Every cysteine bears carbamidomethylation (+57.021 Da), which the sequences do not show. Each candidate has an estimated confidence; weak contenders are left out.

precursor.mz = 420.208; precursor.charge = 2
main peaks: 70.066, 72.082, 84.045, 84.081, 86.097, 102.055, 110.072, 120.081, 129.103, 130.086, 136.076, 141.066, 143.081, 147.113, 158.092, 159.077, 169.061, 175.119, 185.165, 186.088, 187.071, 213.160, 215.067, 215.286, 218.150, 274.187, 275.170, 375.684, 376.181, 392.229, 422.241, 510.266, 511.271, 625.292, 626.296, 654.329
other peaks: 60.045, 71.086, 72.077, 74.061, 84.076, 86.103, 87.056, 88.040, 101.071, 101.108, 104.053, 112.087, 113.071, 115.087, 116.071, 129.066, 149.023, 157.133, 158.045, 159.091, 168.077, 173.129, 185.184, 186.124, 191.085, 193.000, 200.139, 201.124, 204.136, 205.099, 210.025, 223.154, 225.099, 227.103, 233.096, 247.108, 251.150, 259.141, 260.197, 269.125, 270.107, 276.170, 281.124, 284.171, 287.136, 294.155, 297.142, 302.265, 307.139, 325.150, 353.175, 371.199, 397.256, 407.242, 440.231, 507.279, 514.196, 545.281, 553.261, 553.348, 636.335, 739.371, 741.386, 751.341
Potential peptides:
1. ANTMFGAK	99%
Mods: none
Monoisotopic mass: 838.4007 Da
Share of listed intensity explained: 33%
Bonds covered: 6 of 7
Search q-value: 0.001
Protein: ATP synthase subunit delta, chloroplastic (atpD, D1J796)
Measured neutral mass: 838.401 Da
What each peak is: 74.061 -> Imm-T; 84.081 -> Imm-K-NH3; 87.056 -> Imm-N; 101.108 -> Imm-K; 104.053 -> Imm-M; 120.081 -> Imm-F; 129.103 -> y_1-H2O+; 130.086 -> y_1-NH3+; 147.113 -> y_1+; 158.092 -> a_2+; 168.077 -> b_2-H2O+; 169.061 -> b_2-NH3+; 186.088 -> b_2+; 200.139 -> y_2-H2O+; 201.124 -> y_2-NH3+; 218.150 -> y_2+; 259.141 -> a_3+; 269.125 -> b_3-H2O+; 270.107 -> b_3-NH3+; 275.170 -> y_3+; 287.136 -> b_3+; 375.684 -> y_7-H2O++; 422.241 -> y_4+; 654.329 -> y_6+; 751.341 -> y_7-NH3+

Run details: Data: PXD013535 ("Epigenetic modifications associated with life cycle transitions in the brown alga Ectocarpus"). The biological material was derived from Ectocarpus siliculosus. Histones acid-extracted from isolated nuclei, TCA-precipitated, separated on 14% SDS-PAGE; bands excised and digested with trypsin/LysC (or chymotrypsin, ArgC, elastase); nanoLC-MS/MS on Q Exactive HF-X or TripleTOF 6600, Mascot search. The sample: strain: Ec32; material: histones from isolated nuclei; extract: acid-extracted histones, SDS-PAGE gel band, protease digest. For digestion, trypsin was used. How were the spectra acquired? On Q Exactive HF-X, using HCD.